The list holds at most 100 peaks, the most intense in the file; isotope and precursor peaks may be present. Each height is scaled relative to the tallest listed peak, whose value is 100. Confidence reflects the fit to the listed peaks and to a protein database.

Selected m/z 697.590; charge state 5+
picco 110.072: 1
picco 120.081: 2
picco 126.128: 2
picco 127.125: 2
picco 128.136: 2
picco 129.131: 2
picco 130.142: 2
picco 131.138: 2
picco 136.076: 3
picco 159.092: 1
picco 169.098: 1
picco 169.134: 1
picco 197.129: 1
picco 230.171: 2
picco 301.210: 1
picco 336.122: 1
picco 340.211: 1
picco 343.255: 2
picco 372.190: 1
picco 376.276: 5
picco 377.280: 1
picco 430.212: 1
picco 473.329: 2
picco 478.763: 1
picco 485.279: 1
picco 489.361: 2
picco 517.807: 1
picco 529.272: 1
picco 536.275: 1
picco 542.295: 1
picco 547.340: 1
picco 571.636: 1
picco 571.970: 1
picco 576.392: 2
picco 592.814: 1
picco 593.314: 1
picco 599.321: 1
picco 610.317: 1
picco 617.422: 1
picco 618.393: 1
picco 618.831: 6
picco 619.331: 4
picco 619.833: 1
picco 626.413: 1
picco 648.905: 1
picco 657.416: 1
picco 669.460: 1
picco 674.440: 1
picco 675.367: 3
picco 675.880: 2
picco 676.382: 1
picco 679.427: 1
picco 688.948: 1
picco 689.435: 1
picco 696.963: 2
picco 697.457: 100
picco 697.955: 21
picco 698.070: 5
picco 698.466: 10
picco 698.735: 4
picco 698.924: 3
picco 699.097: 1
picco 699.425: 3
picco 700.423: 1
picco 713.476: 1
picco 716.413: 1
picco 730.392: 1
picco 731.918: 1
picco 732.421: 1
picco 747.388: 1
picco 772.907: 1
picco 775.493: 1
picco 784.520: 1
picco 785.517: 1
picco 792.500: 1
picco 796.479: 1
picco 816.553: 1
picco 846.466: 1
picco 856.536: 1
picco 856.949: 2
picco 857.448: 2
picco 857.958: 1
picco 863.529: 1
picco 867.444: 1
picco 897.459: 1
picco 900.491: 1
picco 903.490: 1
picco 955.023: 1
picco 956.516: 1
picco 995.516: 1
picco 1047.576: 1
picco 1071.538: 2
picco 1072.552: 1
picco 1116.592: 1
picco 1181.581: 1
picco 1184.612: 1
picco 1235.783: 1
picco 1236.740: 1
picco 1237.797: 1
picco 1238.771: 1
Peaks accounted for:
y1 376.276
y3 547.340
y8 956.516
y8^2+ 478.763
y9 1071.538
y9^2+ 536.275
y10 1184.612
y10^2+ 592.814
y13^2+ 772.907
y15^2+ 856.949
y15^3+ 571.636
y17^2+ 955.023
b4^2+ 340.211
b5 792.500
b6 863.529
b8^2+ 517.807
b10^2+ 618.831
b11^2+ 675.367
b12^2+ 731.918
b10-NH3^2+ 610.317
int. PAFN 430.212
immonium H 110.072
immonium F 120.081
whole tag 230.171
reporter ion 126.128
reporter ion 127.125
reporter ion 128.136
reporter ion 129.131
reporter ion 130.142
reporter ion 131.138
y1 iso1 377.280
y15^3+ iso1 571.970
y10^2+ iso1 593.314
b10^2+ iso1 619.331
b10^2+ iso2 619.833
b12^2+ iso1 732.421
y15^2+ iso1 857.448
Matches:
* [TMT6plex]-HIAQLAGNSDLILPVPAFNVIN[Deamidated]GGSHAGNK[TMT6plex] (0.98)
Modified residues: a TMT 6/10/11-plex tag on the N-terminus, deamidation on N22 and a TMT 6/10/11-plex tag on K30; Elemental formula: C150[13C]8H253N41[15N]2O45; Calculated monoisotopic mass: 3482.9040 Da; Source protein: Gamma-enolase (Eno2, P07323); Protein positions: 133-162; Neutral mass: 3482.914 Da; Order not shown by the fragments: H1-Q4, G7-N8, S9-D10, P14-V15, P16-A17, F18-V20, G23-A27, G28-N29

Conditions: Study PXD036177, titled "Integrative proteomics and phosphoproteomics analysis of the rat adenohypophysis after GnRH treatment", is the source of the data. In terms of species, the sample is from Rattus norvegicus. Sample details: material: adenohypophysis; multiplexed conditions: negative control and GnRH (gonadorelin) treated. Protease: trypsin. Mass spectrometer Q Exactive HF, fragmentation HCD.